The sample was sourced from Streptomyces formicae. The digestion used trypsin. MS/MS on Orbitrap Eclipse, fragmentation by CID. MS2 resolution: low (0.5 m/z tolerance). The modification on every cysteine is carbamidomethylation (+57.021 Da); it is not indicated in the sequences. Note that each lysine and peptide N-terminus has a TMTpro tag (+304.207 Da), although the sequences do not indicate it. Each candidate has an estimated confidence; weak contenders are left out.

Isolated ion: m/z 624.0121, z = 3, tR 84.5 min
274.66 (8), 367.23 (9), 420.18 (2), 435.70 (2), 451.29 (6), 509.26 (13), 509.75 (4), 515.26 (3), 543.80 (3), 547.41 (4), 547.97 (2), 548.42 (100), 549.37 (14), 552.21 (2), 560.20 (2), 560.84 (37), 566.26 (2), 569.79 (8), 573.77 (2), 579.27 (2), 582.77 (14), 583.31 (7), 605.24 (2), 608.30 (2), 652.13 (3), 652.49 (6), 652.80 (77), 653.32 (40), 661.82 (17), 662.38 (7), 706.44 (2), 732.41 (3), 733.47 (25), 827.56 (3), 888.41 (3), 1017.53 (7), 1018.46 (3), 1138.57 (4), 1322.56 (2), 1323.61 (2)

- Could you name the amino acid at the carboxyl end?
  Lysine, written K.

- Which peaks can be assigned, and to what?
  * 274.66 = y2^2
* 435.70 = b5-H2O^2
* 451.29 = y1
* 509.26 = b6^2
* 548.42 = y2
* 549.37 = y2 iso1
* 573.77 = b7-H2O^2
* 582.77 = b7^2
* 652.80 = b9-H2O^2
* 661.82 = b9^2
* 706.44 = y4
* 888.41 = b5
* 1017.53 = b6
* 1018.46 = b6 iso1
* 1322.56 = b9
* 1323.61 = b9 iso1

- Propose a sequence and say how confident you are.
  TTFSFEFSAPK
Match probability: 0.99

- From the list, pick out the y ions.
  y1, y2 and y4.

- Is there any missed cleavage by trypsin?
  The peptide contains none.

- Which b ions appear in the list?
  b5, b6, b7 and b9.